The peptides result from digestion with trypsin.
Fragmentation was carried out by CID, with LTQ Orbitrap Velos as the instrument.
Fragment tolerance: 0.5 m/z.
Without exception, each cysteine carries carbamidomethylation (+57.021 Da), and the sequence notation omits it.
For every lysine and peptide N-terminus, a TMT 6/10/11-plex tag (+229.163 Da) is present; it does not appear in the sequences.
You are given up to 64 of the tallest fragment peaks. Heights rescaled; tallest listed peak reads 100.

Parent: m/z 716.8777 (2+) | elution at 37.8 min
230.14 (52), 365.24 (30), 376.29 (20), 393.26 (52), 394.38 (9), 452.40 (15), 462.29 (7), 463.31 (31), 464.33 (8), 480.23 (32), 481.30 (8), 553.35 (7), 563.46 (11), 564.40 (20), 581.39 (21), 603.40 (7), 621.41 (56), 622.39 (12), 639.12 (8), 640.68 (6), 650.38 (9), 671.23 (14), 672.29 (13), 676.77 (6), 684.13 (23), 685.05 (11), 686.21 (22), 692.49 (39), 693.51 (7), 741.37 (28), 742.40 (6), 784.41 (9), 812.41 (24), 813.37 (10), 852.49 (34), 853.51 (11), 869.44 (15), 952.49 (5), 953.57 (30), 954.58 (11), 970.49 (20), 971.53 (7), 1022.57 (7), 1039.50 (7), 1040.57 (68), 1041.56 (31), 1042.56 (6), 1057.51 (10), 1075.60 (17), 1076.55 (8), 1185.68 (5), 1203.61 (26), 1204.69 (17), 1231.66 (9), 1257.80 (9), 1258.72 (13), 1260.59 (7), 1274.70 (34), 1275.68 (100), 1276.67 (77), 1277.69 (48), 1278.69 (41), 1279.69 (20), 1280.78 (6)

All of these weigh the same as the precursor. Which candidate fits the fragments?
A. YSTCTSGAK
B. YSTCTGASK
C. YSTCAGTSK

Which one? C, YSTCAGTSK. Matched b and y ions per candidate: 10 for A, 12 for B and 16 for C.

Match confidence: very strong
Peak identities:
y8	1040.57
y4	621.41
b1	393.26
y5	692.49
y6	852.49
b2	480.23
y8 M+1	1041.56
y2	463.31
y7	953.57
a1	365.24
b4	741.37
b5	812.41
b3	581.39
y1	376.29
b7	970.49
y3	564.40
a2	452.40
b6	869.44
y4 M+1	622.39
b3-H2O	563.46
y6 M+1	853.51
y7 M+1	954.58
b8	1057.51
b5 M+1	813.37
a5	784.41
b1 M+1	394.38
b2 M+1	481.30
y2 M+1	464.33
a3	553.35
y5 M+1	693.51
y4-H2O	603.40
y8-H2O	1022.57
b2-H2O	462.29
b7 M+1	971.53
b8-H2O	1039.50
b4 M+1	742.40
b7-H2O	952.49